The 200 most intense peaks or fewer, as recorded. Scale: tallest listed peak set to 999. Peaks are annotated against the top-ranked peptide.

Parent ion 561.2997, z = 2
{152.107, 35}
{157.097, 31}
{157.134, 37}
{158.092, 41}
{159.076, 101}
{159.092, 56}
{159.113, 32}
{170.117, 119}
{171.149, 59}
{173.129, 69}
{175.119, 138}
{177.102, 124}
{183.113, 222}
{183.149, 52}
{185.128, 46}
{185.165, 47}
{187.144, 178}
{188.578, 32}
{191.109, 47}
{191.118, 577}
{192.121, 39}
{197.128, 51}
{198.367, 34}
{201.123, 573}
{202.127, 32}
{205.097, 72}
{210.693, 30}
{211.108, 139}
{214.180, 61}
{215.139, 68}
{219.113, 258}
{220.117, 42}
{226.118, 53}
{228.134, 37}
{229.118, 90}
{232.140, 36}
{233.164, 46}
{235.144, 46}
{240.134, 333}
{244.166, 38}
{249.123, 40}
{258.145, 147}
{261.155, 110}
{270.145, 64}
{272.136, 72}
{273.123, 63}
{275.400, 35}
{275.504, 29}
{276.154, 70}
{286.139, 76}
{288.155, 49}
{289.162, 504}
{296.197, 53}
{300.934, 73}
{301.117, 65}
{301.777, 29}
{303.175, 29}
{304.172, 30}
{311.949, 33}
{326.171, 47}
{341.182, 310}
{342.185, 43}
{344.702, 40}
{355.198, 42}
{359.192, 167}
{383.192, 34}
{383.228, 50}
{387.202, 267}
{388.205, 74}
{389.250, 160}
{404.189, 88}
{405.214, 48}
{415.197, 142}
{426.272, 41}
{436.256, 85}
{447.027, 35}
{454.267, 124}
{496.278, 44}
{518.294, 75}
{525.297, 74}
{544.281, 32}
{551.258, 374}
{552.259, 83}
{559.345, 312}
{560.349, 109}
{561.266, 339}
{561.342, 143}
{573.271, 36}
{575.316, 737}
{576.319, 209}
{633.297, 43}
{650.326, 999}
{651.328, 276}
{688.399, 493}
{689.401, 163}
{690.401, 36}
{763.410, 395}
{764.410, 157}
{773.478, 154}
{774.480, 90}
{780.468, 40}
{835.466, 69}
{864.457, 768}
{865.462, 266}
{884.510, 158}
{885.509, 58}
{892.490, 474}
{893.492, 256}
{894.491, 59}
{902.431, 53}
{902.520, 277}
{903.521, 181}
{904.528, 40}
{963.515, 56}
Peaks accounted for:
m/z 175.119: y1 +R
m/z 289.162: y2 +N
m/z 404.189: y3 +D
m/z 551.258: y4 +F
m/z 650.326: y5 +V
m/z 763.410: y6 +I
m/z 864.457: y7 +T
m/z 159.076: b2 +AS
m/z 258.145: b3 +V
m/z 359.192: b4 +T
m/z 158.092: y1-NH3
m/z 272.136: y2-NH3
m/z 633.297: y5-NH3
m/z 240.134: b3-H2O
m/z 341.182: b4-H2O
m/z 454.267: b5-H2O
m/z 270.145: int SVT-H2O
m/z 288.155: int SVT
m/z 342.185: b4-H2O isotope
m/z 552.259: y4 isotope
m/z 651.328: y5 isotope
m/z 764.410: y6 isotope
m/z 865.462: y7 isotope
Proposed peptide: ASVTIVFDNR, 99%
Chemical formula: C49H80N14O16 | Error: -2.5 ppm | Matched intensity: 35% | Neutral mass: 1120.585 Da

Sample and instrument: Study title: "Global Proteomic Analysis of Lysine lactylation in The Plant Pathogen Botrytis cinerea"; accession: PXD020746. Sample conditions: organism: Botrytis cinerea; strain: B05.10; material: mycelium; genotype: wild type; medium: YEPD; extract: anti-lactyllysine enriched tryptic peptides. Digest: trypsin. Recorded with HCD fragmentation (instrument: Q Exactive HF).